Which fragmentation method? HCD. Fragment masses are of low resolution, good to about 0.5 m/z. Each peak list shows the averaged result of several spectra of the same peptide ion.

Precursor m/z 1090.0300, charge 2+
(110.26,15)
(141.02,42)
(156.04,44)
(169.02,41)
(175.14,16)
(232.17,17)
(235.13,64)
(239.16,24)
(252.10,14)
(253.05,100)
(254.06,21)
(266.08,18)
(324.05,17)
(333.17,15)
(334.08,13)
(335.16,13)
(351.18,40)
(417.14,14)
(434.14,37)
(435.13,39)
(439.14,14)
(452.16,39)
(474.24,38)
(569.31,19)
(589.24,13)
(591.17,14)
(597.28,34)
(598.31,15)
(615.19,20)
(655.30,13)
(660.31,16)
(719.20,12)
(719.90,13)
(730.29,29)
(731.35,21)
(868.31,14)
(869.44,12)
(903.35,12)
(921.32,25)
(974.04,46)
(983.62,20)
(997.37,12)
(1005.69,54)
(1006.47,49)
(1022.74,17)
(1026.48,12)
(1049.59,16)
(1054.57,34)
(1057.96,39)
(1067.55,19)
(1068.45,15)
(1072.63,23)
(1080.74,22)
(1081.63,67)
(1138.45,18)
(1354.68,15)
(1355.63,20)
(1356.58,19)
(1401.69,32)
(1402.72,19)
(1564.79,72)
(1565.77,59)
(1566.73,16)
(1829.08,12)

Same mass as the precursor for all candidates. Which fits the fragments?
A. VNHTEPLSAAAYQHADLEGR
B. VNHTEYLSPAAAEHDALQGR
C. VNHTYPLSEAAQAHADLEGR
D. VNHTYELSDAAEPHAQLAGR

Best fit: C
Matching b and y ions: 10 for A, 10 for B, 17 for C and 10 for D.

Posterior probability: 0.99
Annotation: 110.26 is imm H, 175.14 is y(1)+, 232.17 is y(2)+, 333.17 is b(3)-H2O+, 351.18 is b(3)+, 434.14 is b(4)-H2O+, 435.13 is b(4)-NH3+, 452.16 is b(4)+, 474.24 is y(4)+, 589.24 is y(5)+, 597.28 is b(5)-H2O+, 615.19 is b(5)+, 660.31 is y(6)+, 868.31 is y(8)+, 983.62 is y(18)++, 1049.59 is y(10)-H2O+, 1067.55 is y(10)+, 1068.45 is y(10)+ iso1, 1138.45 is y(11)+, 1354.68 is y(13)+, 1564.79 is y(15)+, 1565.77 is y(15)+ iso1, 1829.08 is y(17)+